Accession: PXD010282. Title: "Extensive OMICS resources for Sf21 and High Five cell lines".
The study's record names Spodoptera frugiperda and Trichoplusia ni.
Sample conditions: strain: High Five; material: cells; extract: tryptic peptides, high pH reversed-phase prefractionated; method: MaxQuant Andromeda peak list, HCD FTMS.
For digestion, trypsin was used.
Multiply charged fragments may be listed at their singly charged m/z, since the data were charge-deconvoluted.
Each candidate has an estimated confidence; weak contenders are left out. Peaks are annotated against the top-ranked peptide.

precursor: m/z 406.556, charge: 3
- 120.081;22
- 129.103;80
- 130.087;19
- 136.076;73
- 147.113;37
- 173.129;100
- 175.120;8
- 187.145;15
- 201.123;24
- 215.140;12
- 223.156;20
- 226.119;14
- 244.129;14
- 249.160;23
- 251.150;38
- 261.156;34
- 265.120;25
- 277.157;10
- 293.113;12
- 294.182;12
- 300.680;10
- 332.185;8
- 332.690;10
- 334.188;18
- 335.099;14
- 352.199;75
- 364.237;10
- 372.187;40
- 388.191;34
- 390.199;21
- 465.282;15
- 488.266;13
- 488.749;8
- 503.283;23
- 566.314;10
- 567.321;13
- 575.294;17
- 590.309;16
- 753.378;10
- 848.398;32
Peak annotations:
y1 +K	147.113
y2 +N	261.156
y3 +E	390.199
y4 +L	503.283
y6 +YS	753.378
b2 +TL	215.140
b3 +H	352.199
b4 +I	465.282
y1-18	129.103
y1-17	130.087
y2-17	244.129
y3-18	372.187
b3-18	334.188
a2	187.145
internal-SL-28	173.129
internal-SL	201.123
internal-LH-28	223.156
internal-IY-28	249.160
internal-LH	251.150
internal-IY	277.157
internal-LHI	364.237
immonium Y	136.076
Candidate peptides:
1. TLHIYSLENK - very strong, 99%
PTMs: none; Matched intensity: 72%; Backbone bonds with an ion: 7 of 9; From protein: Vanin-like protein 2 isoform X2 (LOC113503225, A0A7E5WLC7); Organism: Trichoplusia ni; Observed mass: 1216.646 Da; Residues whose order the peaks leave open: T1-L2, Y5-S6